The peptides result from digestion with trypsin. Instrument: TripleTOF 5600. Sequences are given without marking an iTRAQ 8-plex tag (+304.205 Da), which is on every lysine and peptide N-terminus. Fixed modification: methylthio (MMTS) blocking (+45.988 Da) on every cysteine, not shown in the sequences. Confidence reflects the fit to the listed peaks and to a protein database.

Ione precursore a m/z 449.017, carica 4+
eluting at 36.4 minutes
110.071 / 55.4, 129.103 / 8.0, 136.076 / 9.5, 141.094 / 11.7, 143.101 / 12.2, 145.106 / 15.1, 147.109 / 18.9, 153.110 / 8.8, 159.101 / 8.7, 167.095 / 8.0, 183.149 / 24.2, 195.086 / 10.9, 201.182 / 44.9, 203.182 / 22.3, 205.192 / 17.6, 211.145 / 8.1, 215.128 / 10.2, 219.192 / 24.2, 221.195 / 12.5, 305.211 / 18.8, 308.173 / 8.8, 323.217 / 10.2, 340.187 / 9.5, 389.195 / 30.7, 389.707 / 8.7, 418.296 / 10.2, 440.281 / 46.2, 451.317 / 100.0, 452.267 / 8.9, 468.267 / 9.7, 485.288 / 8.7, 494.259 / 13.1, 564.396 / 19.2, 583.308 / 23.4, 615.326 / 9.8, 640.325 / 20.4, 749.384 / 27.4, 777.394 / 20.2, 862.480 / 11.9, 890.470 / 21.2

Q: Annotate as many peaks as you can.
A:
ion	m/z
imm H	110.071
imm Y	136.076
int. LP-CO	183.149
int. GH	195.086
int. LP	211.145
cleaved tag	305.211
int. GHL	308.173
int. PIE	340.187
b4++	389.195
a1	440.281
y1	451.317
b1	468.267
b6++	494.259
y2	564.396
b2	583.308
b8++	615.326
b3	640.325
a4	749.384
b4	777.394
b5	890.470

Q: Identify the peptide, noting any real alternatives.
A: YDGHLPIEIK - high, 99%

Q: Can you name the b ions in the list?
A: b1, b2, b3, b4, b5, b6 and b8.

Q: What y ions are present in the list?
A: y1 and y2.